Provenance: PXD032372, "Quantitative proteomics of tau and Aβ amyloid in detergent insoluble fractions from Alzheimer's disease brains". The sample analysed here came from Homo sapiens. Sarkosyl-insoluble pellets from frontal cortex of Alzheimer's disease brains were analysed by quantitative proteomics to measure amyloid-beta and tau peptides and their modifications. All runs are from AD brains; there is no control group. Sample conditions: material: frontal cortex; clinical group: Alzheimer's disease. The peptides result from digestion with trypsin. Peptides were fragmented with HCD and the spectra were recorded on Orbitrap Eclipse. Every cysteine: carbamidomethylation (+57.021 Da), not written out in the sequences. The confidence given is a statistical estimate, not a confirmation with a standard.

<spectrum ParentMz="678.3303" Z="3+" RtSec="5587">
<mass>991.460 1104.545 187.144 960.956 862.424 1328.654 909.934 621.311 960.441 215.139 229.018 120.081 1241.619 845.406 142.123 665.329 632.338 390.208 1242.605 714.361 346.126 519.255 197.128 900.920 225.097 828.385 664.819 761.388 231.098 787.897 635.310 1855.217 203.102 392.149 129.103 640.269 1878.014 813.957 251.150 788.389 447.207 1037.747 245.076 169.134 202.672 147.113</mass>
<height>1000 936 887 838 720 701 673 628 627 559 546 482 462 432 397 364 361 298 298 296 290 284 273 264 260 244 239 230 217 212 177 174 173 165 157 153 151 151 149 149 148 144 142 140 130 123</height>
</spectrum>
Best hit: LTEDFVSHLETELEQSR [0.99]
Mods: none | Calculated mass: 2031.9749 Da | Mass error: -2.9 ppm | Intensity explained: 73% | Bond coverage: 14 of 16 | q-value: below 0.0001 | Species: Homo sapiens | Order not shown by the fragments: Q15-R17
Peak annotations: 390.208 (y3 +QSR) | 519.255 (y4 +E) | 632.338 (y5 +L) | 761.388 (y6 +E) | 862.424 (y7 +T) | 991.460 (y8 +E) | 1104.545 (y9 +L) | 1241.619 (y10 +H) | 621.311 (y10++) | 1328.654 (y11 +S) | 664.819 (y11++) | 714.361 (y12++ +V) | 787.897 (y13++ +F) | 845.406 (y14++ +D) | 909.934 (y15++ +E) | 960.441 (y16++ +T) | 215.139 (b2 +LT) | 900.920 (y15-H2O++) | 197.128 (b2-H2O) | 187.144 (a2) | 203.102 (int TE-CO) | 225.097 (int SH) | 231.098 (int TE) | 245.076 (int ED) | 251.150 (int HL) | 346.126 (int TED) | 392.149 (int EDF) | 120.081 (Imm-F)